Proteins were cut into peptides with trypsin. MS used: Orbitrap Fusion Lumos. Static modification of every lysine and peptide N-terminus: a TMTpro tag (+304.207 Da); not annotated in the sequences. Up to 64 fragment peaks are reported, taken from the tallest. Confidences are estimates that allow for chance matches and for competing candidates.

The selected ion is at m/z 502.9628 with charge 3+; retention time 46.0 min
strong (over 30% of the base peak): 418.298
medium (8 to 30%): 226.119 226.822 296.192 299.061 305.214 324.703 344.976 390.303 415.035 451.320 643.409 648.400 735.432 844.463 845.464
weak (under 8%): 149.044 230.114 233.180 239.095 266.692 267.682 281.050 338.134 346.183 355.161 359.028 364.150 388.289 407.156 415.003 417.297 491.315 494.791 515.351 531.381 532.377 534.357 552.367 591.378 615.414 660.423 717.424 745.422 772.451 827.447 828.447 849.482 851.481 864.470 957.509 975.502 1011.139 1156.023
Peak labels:
418.298 b1+
390.303 a1+
648.400 y4+
735.432 y5+
296.192 y3++
305.214 cleaved tag
451.320 y1+
643.409 b3+
226.119 internal PQ
324.703 y4++
591.378 y3+
864.470 y6+
355.161 internal PQE
534.357 y2+
267.682 y2++
615.414 a3+
772.451 b4+
515.351 b2+
975.502 y7-NH3+
717.424 y5-H2O+
Proposed peptide: IPQESGGT[Dehydrated]K
P(correct): 0.90
Mods: dehydration on T8; Calculated mass: 1505.8699 Da; Mass error: -2.2 ppm; Cleavages seen: 8 of 8; Neutral mass: 1505.867 Da; Order not fixed by the main ion series: none